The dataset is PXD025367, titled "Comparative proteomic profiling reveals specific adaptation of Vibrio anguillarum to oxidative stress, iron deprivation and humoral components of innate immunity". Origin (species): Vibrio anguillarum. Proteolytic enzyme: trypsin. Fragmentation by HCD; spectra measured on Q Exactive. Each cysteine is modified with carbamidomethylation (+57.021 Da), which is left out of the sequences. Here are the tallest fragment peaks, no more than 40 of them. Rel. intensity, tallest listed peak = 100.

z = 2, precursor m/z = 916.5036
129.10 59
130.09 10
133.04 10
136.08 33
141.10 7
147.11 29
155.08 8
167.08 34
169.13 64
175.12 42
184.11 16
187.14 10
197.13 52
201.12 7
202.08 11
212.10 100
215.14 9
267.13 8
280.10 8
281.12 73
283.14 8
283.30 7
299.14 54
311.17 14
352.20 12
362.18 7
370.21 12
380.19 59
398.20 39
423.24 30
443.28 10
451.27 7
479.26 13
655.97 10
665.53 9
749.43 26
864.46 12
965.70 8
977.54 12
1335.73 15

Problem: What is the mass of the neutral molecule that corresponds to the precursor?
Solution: 1830.993 Da [(m/z − 1.00728) × 2].

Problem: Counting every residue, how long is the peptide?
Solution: Number of residues: 17.

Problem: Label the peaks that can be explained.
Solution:
mz,ion
281.12,int(PNS-18)
169.13,a_2
380.19,b_4-18
299.14,int(PNS)
197.13,b_2
175.12,y_1
398.20,b_4
423.24,y_3
749.43,y_6
1335.73,y_12
311.17,b_3
479.26,b_5-18
370.21,a_4
977.54,y_8
864.46,y_7

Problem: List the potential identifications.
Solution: VPNSVSGTIIDVQVFTR
Match probability: 0.99
Next best: nothing close